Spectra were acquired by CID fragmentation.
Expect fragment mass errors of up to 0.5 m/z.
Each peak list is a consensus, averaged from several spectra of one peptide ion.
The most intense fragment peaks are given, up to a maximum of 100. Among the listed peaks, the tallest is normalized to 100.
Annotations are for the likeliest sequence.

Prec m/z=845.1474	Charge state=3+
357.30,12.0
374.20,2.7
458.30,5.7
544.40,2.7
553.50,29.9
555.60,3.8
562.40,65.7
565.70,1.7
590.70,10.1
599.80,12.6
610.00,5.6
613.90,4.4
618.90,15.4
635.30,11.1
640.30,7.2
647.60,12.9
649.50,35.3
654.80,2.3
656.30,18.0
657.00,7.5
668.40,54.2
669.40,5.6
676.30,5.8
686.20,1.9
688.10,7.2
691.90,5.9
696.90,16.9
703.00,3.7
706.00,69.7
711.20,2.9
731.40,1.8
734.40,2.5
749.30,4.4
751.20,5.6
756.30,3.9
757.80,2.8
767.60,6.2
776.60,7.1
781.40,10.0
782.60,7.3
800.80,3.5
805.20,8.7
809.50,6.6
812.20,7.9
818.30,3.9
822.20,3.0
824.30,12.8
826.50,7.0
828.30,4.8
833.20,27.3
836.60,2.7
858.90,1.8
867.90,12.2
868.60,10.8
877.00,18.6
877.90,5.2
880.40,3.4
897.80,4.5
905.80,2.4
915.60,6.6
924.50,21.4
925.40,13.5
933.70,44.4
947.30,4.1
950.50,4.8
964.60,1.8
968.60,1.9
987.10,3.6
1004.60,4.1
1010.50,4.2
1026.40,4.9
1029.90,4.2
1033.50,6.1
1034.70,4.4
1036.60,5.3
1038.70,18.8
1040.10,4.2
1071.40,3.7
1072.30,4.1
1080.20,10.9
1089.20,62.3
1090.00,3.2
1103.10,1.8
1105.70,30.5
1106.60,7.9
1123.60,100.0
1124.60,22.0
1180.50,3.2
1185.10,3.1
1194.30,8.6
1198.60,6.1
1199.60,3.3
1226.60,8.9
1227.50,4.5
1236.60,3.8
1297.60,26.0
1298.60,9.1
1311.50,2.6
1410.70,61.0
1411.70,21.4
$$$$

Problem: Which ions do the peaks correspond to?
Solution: y3 +PLK = 357.30; y4 +T = 458.30; y6 +PI = 668.40; y7 +L = 781.40; y8 +S = 868.60; y11 +PTG = 1123.60; y11++ = 562.40; y12 +L = 1236.60; y12++ = 618.90; b11 = 1226.60; b12 +A = 1297.60; b12++ = 649.50; b13 +L = 1410.70; b13++ = 706.00; b15++ +PT = 805.20; b17++ +GS = 877.00; b18++ +L = 933.70; b20++ +PI = 1038.70; b21++ +T = 1089.20; b23++ +PL = 1194.30; b13-H2O++ = 696.90; b16-H2O++ = 824.30; b17-H2O++ = 867.90; b18-H2O++ = 924.50; b21-H2O++ = 1080.20; y6 isotope = 669.40; b11 isotope = 1227.50; b12 isotope = 1298.60; b13 isotope = 1411.70

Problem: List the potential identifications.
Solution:
1. VSVSDLLHDFLALPTGSLPITPLK (prob. 99%)

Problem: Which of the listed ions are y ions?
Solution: y3, y4, y6, y7, y8, y11 and y12.

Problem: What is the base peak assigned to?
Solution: The identity of the m/z 1123.60 peak is y11: the last 11 residues (PTGSLPITPLK), charge 1+.

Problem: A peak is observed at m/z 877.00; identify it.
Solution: m/z: 877.00 | Ion: b17++ | Description: the first 17 residues (VSVSDLLHDFLALPTGS), charge 2+

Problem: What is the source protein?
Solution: Taz1-interacting factor 1 (taf1, O14261), residues 175 to 198.